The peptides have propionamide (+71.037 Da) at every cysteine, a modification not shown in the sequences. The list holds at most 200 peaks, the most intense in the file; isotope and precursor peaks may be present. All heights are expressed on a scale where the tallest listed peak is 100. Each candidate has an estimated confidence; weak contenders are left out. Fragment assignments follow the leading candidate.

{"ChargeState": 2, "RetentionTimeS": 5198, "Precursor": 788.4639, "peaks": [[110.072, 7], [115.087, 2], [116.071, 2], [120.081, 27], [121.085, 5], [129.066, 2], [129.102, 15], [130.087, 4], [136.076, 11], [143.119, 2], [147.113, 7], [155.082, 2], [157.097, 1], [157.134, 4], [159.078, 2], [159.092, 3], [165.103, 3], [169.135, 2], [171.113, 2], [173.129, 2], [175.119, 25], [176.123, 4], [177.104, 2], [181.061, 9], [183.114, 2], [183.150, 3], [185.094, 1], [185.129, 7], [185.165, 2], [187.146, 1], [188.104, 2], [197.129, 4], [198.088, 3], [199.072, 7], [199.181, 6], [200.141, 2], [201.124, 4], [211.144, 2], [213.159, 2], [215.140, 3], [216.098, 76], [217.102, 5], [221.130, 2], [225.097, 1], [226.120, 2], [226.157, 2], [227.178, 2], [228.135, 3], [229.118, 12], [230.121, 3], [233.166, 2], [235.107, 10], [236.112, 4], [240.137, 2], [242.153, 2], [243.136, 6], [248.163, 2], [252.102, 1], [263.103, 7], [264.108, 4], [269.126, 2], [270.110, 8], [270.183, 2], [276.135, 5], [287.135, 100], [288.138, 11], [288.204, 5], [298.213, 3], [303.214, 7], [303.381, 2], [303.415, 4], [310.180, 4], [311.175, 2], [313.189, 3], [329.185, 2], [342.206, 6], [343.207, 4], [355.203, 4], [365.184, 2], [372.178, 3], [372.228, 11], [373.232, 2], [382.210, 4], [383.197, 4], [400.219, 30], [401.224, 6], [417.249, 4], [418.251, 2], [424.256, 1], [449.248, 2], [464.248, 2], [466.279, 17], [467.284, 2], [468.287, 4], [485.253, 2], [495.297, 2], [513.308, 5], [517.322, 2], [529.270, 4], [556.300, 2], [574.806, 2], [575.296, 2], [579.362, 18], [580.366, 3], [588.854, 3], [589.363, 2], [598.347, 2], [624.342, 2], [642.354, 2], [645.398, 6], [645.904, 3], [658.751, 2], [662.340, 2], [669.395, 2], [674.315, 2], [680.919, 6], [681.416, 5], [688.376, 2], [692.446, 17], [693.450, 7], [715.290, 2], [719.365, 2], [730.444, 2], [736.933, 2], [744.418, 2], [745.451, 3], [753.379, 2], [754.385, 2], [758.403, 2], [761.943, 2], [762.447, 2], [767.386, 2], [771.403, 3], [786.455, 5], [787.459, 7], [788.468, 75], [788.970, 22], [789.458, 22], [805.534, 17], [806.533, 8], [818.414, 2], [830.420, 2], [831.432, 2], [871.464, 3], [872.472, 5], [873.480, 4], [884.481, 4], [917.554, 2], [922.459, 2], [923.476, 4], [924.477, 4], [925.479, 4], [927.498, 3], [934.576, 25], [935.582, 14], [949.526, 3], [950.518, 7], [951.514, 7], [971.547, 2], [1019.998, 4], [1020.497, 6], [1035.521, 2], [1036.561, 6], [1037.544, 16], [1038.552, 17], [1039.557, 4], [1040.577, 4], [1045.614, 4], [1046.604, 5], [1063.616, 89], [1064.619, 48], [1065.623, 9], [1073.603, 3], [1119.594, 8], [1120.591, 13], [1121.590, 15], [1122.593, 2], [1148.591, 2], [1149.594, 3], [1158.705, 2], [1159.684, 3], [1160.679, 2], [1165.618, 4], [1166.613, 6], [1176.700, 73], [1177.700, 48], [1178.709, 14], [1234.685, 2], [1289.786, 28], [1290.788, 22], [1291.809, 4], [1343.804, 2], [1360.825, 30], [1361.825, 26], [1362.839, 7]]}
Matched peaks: 136.076 imm Y, 157.134 int AL-CO, 175.119 y1, 176.123 y1 isotope, 185.129 int AL, 188.104 a2, 198.088 b2-H2O, 199.072 b2-NH3, 199.181 int LI-CO, 215.140 int IE-CO, 216.098 b2, 217.102 b2 isotope, 227.178 int LI, 243.136 int IE, 269.126 b3-H2O, 270.110 b3-NH3, 287.135 b3, 288.138 b3 isotope, 298.213 int ALI, 303.214 y2, 313.189 int QAL, 372.178 int IEE, 372.228 a4, 373.232 a4 isotope, 382.210 b4-H2O, 383.197 b4-NH3, 400.219 b4, 401.224 b4 isotope, 449.248 y3-NH3, 466.279 y3, 467.284 y3 isotope, 495.297 b5-H2O, 513.308 b5, 579.362 y4, 580.366 y4 isotope, 588.854 y9++, 624.342 b6-H2O, 645.398 y10++, 645.904 y10++ isotope, 680.919 y11++, 681.416 y11++ isotope, 692.446 y5, 693.450 y5 isotope, 753.379 b7-H2O, 754.385 b7-H2O isotope, 805.534 y6, 806.533 y6 isotope, 884.481 b8, 917.554 y7-NH3, 934.576 y7, 935.582 y7 isotope, 1045.614 y8-H2O, 1063.616 y8, 1064.619 y8 isotope, 1065.623 y8 2nd isotope, 1159.684 y9-NH3, 1160.679 y9-NH3 isotope, 1176.700 y9, 1177.700 y9 isotope, 1178.709 y9 2nd isotope, 1289.786 y10, 1290.788 y10 isotope, 1343.804 y11-NH3, 1360.825 y11, 1361.825 y11 isotope, 1362.839 y11 2nd isotope
Putative IDs:
* SQALIEELLLYKR 0.99
Modifications: none | Chemical formula: C72H122N18O21 | Theoretical neutral mass: 1574.9032 Da | Precursor error: +6.4 ppm | Intensity explained: 61% | Bond coverage: 11 of 12 | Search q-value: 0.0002 | Protein match: Regulation of nuclear pre-mRNA domain-containing protein 2 (RPRD2, Q5VT52) | Location: 190-202 | Taxon: Homo sapiens

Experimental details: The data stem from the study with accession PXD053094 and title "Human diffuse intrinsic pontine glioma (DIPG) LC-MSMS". The sample material stems from Homo sapiens. Recorded for this sample: material: anti-Flag immunoprecipitate from whole-cell lysate; extract: Flag affinity pull-down, SDS-PAGE gel bands. Proteins were subjected to digestion with trypsin. Instrument: Q Exactive HF (fragmentation by HCD).